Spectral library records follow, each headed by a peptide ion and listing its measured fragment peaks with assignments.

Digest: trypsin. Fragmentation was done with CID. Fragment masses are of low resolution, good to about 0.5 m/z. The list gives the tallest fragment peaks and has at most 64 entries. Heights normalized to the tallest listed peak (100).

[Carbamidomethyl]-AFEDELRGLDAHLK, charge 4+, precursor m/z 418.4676
127.00 / 5
148.91 / 7
203.06 / 5
234.64 / 28 y4^2
235.60 / 2
248.07 / 14 a2
249.02 / 6
275.04 / 14
275.99 / 4
293.12 / 12
317.29 / 4
341.63 / 18 y9^3
344.98 / 2
357.31 / 2
362.30 / 5
363.18 / 2
367.97 / 2
371.33 / 7
372.08 / 3
378.75 / 5
383.30 / 5
384.52 / 3
389.57 / 2
391.00 / 6
394.65 / 7
398.37 / 39
400.00 / 26
400.99 / 17
402.13 / 4
403.01 / 3
403.87 / 3
407.36 / 72
408.15 / 6
409.46 / 5
410.43 / 3
413.24 / 4
455.33 / 3
458.08 / 2
460.07 / 100 b7^2
461.49 / 8
462.25 / 3
466.09 / 23 y12^3
467.01 / 4
468.13 / 2
485.15 / 3
489.55 / 7
490.80 / 3
497.75 / 25
510.78 / 2
511.97 / 4
512.91 / 3
514.28 / 10
515.00 / 33 y13^3
515.76 / 14
518.90 / 6
519.71 / 4
520.86 / 8
522.38 / 3
571.62 / 3
602.42 / 13 b10^2
633.90 / 12 y11^2
634.67 / 3
649.05 / 3
698.30 / 3
Match confidence: high, 85%